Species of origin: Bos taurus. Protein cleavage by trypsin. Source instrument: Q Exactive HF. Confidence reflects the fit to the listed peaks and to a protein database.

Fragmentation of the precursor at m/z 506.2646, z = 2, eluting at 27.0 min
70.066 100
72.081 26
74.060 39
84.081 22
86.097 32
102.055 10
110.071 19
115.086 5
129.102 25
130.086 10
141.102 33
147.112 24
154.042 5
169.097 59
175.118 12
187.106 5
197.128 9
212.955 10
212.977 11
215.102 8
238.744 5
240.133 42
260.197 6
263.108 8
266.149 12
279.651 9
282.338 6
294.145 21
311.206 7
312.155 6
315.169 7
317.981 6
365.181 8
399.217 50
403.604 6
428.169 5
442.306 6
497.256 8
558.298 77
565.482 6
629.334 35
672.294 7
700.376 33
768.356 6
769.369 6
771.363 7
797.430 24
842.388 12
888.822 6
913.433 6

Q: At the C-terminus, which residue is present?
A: R, arginine.

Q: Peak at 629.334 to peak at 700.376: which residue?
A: A difference of 71.042 is observed; it matches alanine (A), residue mass 71.037.

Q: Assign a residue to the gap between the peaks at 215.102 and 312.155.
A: The gap is 97.053, which matches proline (P), residue mass 97.053.

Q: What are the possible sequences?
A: [+42.0106]-ATPAAPTGGAR (prob. 0.99)

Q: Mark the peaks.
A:
imm P	70.066
imm T	74.060
int PA-CO	141.102
int PA	169.097
y_1	175.118
a_2	187.106
b_2	215.102
int PAA	240.133
y_6++	279.651
b_3-H2O	294.145
b_3	312.155
y_7++	315.169
b_4-H2O	365.181
y_9++	399.217
precursor-H2O++	497.256
y_6	558.298
y_7	629.334
y_8	700.376
y_9	797.430

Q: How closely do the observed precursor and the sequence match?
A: Theoretical m/z 506.2645; mass error +0.1 ppm.